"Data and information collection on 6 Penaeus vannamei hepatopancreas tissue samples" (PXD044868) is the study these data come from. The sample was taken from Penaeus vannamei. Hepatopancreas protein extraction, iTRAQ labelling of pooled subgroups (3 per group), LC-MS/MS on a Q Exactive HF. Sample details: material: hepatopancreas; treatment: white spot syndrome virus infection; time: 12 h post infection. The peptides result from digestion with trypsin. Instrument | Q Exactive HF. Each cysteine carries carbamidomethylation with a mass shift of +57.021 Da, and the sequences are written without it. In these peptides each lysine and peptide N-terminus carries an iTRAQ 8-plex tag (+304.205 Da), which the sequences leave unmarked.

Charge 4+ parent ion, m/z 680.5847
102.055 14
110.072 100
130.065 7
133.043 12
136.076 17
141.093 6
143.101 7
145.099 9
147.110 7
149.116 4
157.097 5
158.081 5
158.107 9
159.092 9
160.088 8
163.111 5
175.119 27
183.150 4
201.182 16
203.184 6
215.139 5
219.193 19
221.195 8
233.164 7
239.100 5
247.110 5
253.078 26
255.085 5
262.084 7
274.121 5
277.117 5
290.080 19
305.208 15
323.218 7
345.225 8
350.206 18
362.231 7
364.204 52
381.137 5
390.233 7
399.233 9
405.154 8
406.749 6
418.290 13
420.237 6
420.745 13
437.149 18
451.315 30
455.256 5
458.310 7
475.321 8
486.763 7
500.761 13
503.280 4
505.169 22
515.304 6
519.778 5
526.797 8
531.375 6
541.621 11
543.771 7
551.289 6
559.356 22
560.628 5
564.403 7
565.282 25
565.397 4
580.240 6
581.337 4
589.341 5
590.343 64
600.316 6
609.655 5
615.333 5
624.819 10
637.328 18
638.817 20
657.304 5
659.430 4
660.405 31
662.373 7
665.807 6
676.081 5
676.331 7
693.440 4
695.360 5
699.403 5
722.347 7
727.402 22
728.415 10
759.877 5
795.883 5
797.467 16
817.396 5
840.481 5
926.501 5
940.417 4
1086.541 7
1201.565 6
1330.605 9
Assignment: GLDHLCEFIEDCEHTTLAVR - secure, 99%
Modified residues: only the fixed ones
Formula: C109[13C]7H183N32[15N]O38S2
Calculated mass: 2718.3048 Da
Source protein: Coatomer subunit gamma (C7M84_020386, A0A423SC55)
Position in protein: 436-455
Species: Penaeus vannamei
Stretches of unproven order: A18-V19
Matched peaks:
  102.055 Imm-E
  110.072 Imm-H
  133.043 Imm-C(cam)
  175.119 y1
  215.139 internal-TL
  262.084 internal-CE-CO
  274.121 internal-LC
  277.117 internal-EF
  290.080 internal-CE
  345.225 y3
  362.231 b1
  364.204 b4++
  390.233 y7-H2O++
  399.233 y7++
  420.745 b5++
  437.149 internal-CEF
  458.310 y4
  475.321 b2
  500.761 b6++
  543.771 y9++
  559.356 y5
  565.282 b7++
  590.343 b3
  638.817 b8++
  660.405 y6
  665.807 y11++
  676.081 p-H2O++++
  676.331 p-NH3++++
  695.360 b9++
  699.403 a4
  722.347 y12++
  727.402 b4
  759.877 b10++
  795.883 y13++
  797.467 y7
  817.396 b11++
  840.481 b5
  926.501 y8
  940.417 y15++
  1086.541 y9
  1201.565 y10
  1330.605 y11